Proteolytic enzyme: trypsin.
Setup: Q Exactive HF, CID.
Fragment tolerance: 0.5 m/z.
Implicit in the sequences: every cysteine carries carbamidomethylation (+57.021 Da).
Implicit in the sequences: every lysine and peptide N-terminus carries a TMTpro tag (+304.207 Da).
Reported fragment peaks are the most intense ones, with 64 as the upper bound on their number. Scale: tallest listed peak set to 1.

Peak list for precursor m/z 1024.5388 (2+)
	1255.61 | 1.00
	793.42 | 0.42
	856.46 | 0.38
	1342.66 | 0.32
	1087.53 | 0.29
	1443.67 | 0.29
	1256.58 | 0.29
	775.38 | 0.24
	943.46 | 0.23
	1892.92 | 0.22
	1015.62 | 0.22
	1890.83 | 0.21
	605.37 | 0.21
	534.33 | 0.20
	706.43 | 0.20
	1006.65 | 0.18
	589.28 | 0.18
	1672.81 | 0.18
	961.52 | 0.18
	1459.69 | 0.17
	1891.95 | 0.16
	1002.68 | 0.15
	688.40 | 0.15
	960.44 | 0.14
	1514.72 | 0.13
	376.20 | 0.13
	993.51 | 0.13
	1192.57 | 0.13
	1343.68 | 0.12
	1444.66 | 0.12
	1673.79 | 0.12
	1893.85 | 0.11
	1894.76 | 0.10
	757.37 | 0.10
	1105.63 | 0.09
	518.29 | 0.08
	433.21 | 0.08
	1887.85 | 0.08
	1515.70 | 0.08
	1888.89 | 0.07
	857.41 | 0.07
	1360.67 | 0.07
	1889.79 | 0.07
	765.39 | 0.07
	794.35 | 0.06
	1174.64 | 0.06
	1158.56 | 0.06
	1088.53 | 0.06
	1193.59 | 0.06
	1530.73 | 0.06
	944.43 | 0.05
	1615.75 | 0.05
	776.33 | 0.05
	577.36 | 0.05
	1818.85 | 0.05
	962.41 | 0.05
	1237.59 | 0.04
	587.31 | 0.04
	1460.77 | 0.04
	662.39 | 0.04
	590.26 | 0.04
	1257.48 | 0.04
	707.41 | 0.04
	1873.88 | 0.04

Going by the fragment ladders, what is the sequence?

For the precursor at m/z 1024.5388 in charge state 2+, the neutral mass is 2047.063 Da.

y series | from C-terminus | start H2O + H+ (19.018):
y(n) 518.29: +499.27 = residues left unassigned
y(n) 589.28: +70.99 = A
y(n) 856.46: +267.18 = residues left unassigned
y(n) 1087.53: +231.07 = a mass that would fit A + C(+57.02)
y(n) 1158.56: +71.03 = A
y(n) 1255.61: +97.05 = P
y(n) 1342.66: +87.05 = S
y(n) 1443.67: +101.01 = T
y(n) 1514.72: +71.05 = A
y(n) 1615.75: +101.03 = T
y(n) 1672.81: +57.06 = G
How far from the last y ion to MH+? 375.26 = A with the terminal +304.21

Start at 1.007 (a proton) and follow the b series from the N-terminus:
b1 376.20: +375.19 = A with the terminal +304.21
b2 433.21: +57.01 = G
b3 534.33: +101.12 = T
b4 605.37: +71.04 = A
b5 706.43: +101.06 = T
b6 793.42: +86.99 = S
b8 961.52: +168.10 = a mass that would fit A + P
b10 1105.63: +144.11 = a mass that would fit G + S
b11 1192.57: +86.94 = S
b13 1360.67: +168.10 = a mass that would fit A + P
b14 1459.69: +99.02 = V
b15 1530.73: +71.04 = A
b(n) 1873.88: +343.15 = residues left unassigned
From the last b ion up to MH+ less water: 156.18 = R

The steps fix AGTATSPA<gap 144.11>S<gap 168.10>VA<gap 343.15>R, where a mass stands for residues that they leave open.

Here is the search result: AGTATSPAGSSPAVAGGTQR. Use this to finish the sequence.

- GS: calculated 144.053, observed 144.11
- PA: calculated 168.090, observed 168.10
- GGTQ: calculated 343.149, observed 343.15
The whole peptide comes to 2047.062 Da, against 2047.063 measured.

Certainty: 0.99
Fragment assignments: b1 = 376.20, b2 = 433.21, y5 = 518.29, b3 = 534.33, a4 = 577.36, b4-18 = 587.31, y6 = 589.28, y6 iso1 = 590.26, b4 = 605.37, y7 or b5-18 = 688.40, b5 = 706.43, b5 iso1 = 707.41, a6 = 765.39, b6-18 = 775.38, b6-18 iso1 = 776.33, b6 = 793.42, b6 iso1 = 794.35, y9 = 856.46, y9 iso1 = 857.41, y10 or b8-18 = 943.46, b8 = 961.52, b8 iso1 = 962.41, p-18^2 = 1015.62, y12 = 1087.53, y12 iso1 = 1088.53, b10 = 1105.63, y13 = 1158.56, b11-18 = 1174.64, b11 = 1192.57, b11 iso1 = 1193.59, y14-18 = 1237.59, y14 = 1255.61, y14 iso1 = 1256.58, y15 = 1342.66, y15 iso1 = 1343.68, b13 = 1360.67, y16 = 1443.67, y16 iso1 = 1444.66, b14 = 1459.69, b14 iso1 = 1460.77, y17 = 1514.72, y17 iso1 = 1515.70, b15 = 1530.73, y18 = 1615.75, y19 = 1672.81, y19 iso1 = 1673.79, b19 = 1873.88